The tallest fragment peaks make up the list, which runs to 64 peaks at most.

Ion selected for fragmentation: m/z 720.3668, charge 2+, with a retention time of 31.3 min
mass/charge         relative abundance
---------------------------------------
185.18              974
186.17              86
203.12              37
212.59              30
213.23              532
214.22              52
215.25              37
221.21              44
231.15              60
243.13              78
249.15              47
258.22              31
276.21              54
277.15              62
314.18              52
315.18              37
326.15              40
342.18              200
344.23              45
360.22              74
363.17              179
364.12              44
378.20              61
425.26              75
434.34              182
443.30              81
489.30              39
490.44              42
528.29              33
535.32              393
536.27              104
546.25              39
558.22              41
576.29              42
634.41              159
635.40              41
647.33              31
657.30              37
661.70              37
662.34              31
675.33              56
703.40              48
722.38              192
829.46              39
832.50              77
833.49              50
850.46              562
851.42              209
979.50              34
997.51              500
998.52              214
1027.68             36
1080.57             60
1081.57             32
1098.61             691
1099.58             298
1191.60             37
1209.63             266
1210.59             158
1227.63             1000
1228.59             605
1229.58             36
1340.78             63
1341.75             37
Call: VIETFESVTASEK [99%]
Precursor error: -0.1 ppm; Backbone bonds with an ion: 10 of 12; Measured neutral mass: 1438.719 Da; Order taken from the database: E6-S7, E12-K13
Peaks accounted for: 185.18 a2; 213.23 b2; 258.22 y2-H2O; 276.21 y2; 314.18 a3; 342.18 b3; 363.17 y3; 364.12 y3 M+1; 425.26 b4-H2O; 434.34 y4; 443.30 b4; 535.32 y5; 536.27 y5 M+1; 634.41 y6; 635.40 y6 M+1; 703.40 y7-H2O; 832.50 y8-H2O; 850.46 y8; 851.42 y8 M+1; 979.50 y9-H2O; 997.51 y9; 998.52 y9 M+1; 1080.57 y10-H2O; 1098.61 y10; 1099.58 y10 M+1; 1209.63 y11-H2O; 1227.63 y11; 1228.59 y11 M+1; 1340.78 y12; 1341.75 y12 M+1

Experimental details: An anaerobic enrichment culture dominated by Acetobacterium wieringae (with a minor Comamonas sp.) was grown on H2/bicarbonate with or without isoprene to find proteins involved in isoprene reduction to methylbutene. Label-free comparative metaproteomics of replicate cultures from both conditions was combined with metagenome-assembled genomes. Experimental condition: organism: enrichment culture (Acetobacterium wieringae and Comamonas sp.); material: cells; medium: H2/bicarbonate minimal medium; treatment: no isoprene; time: 10 days. The peptides result from digestion with trypsin. Precursors were fragmented using HCD; instrument: Orbitrap Fusion Lumos. Fragment m/z values are accurate only to about 0.5.